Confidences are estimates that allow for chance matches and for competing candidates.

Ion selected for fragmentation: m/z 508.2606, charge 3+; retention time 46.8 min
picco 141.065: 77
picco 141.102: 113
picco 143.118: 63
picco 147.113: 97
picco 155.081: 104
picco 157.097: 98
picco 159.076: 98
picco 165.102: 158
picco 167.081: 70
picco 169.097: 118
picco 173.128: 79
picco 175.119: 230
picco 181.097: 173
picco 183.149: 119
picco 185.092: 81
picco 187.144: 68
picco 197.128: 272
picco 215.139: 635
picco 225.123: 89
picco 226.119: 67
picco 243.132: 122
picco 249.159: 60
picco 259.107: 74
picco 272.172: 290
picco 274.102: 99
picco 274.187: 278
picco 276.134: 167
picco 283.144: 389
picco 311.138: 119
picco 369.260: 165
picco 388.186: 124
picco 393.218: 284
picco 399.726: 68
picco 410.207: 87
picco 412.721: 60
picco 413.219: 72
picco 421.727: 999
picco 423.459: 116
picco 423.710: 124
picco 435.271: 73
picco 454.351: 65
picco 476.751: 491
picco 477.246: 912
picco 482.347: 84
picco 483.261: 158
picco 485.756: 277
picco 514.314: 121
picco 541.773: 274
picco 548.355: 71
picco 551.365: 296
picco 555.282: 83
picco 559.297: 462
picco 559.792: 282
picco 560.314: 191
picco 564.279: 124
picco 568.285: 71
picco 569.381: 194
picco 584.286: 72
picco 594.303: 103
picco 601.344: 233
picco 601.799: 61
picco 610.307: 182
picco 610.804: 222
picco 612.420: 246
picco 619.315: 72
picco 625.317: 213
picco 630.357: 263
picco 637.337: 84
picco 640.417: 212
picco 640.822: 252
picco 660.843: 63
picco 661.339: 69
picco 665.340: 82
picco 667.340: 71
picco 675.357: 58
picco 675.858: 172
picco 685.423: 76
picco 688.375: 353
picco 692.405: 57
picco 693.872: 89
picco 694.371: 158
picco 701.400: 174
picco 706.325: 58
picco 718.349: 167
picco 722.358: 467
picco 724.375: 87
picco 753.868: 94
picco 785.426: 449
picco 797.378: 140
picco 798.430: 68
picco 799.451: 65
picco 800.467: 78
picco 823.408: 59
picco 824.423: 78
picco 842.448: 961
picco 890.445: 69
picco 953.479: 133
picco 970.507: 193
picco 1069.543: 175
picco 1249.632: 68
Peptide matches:
#1 ELYFQGPSSNKPR, probability 0.99
Modified residues: none
Elemental formula: C68H103N19O21
Calculated mass: 1521.7576 Da
Mass error: +1.6 ppm
Protein: DNA replication licensing factor MCM7 (MCM7, P33993)
Position in protein: 135-147
Taxon: Homo sapiens
Neutral mass: 1521.760 Da
Stretches of unproven order: E1-L2, N10-K11
Peak identities:
m/z 421.727: y8^2+
m/z 842.448: y8
m/z 477.246: y9-17^2+
m/z 215.139: a2
m/z 476.751: y9-18^2+
m/z 559.297: y10^2+
m/z 785.426: y7
m/z 283.144: internal-YF-28
m/z 688.375: y6
m/z 272.172: y2
m/z 393.218: y7^2+
m/z 485.756: y9^2+
m/z 640.822: y11^2+
m/z 601.344: y5
m/z 175.119: y1
m/z 970.507: y9
m/z 276.134: internal-FQ
m/z 953.479: y9-17
m/z 388.186: b3-18
m/z 243.132: b2
m/z 514.314: y4
m/z 311.138: internal-YF
m/z 155.081: internal-GP
m/z 157.097: internal-PS-28
m/z 225.123: b2-18
m/z 185.092: internal-PS
m/z 413.219: y8-17^2+
m/z 167.081: internal-PS-18
m/z 412.721: y8-18^2+

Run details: The sample comes from Homo sapiens. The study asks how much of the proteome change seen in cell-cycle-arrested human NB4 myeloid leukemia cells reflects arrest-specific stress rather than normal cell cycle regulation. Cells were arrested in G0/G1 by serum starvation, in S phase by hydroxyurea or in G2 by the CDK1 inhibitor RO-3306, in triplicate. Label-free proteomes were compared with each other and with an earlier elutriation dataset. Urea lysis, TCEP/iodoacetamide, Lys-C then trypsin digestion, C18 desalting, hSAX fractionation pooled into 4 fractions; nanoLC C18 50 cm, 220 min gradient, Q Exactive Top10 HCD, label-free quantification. Sample conditions: strain: NB4; material: cells; medium: RPMI-1640; method: label-free nanoLC-MS/MS, Q Exactive, Top10 HCD. Fragmented by HCD.